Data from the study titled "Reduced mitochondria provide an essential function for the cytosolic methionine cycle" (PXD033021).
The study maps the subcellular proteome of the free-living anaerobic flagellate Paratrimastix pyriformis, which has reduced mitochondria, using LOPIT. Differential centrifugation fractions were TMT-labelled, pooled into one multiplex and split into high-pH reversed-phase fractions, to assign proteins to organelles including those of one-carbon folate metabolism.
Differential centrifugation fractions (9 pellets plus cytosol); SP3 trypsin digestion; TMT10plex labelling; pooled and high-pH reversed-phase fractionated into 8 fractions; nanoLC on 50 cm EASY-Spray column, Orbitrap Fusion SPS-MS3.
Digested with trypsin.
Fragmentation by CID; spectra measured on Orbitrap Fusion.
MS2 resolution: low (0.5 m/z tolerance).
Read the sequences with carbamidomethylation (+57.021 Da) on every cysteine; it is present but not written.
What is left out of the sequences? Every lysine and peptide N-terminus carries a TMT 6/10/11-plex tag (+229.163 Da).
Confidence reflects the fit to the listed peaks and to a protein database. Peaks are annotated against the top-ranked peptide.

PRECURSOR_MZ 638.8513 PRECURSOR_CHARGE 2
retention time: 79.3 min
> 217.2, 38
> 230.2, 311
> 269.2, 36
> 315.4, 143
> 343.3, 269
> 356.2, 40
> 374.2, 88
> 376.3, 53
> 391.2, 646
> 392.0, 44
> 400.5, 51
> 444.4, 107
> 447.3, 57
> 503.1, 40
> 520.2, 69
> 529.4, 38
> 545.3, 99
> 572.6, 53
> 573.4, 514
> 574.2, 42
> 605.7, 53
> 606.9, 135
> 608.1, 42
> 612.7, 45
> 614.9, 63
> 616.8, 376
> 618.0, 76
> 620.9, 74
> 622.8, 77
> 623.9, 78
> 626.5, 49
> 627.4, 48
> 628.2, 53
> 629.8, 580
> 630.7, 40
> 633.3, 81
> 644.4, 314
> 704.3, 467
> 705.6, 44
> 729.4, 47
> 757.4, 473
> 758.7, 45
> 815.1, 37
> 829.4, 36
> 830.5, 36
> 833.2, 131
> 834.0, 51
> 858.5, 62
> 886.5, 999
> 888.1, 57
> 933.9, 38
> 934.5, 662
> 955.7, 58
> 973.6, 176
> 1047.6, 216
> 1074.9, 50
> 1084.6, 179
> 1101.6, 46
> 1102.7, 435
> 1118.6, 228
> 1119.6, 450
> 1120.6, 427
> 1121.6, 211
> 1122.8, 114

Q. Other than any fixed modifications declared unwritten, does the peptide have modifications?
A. No modification to report.

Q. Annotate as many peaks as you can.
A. y3 +SER (391.2); y4 +E (520.2); y5 +L (633.3); y6 +A (704.3); y8 +TE (934.5); b1 +L (343.3); b2 +T (444.4); b3 +E (573.4); b4 +A (644.4); b5 +L (757.4); b6 +E (886.5); b7 +S (973.6); b8 +E (1102.7); y3-NH3 (374.2); b4-H2O (626.5); b7-H2O (955.7); b8-H2O (1084.6); a1 (315.4); a3 (545.3); a6 (858.5); prec-H2O(2+) (629.8); b3+i (574.2)

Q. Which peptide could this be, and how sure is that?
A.
1. LTEALESER (confidence 0.99)

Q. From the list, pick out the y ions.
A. y3, y4, y5, y6 and y8.

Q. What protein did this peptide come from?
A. IQ calmodulin-binding motif protein (PAPYR_1826, A0ABQ8URD3), residues 187 to 195.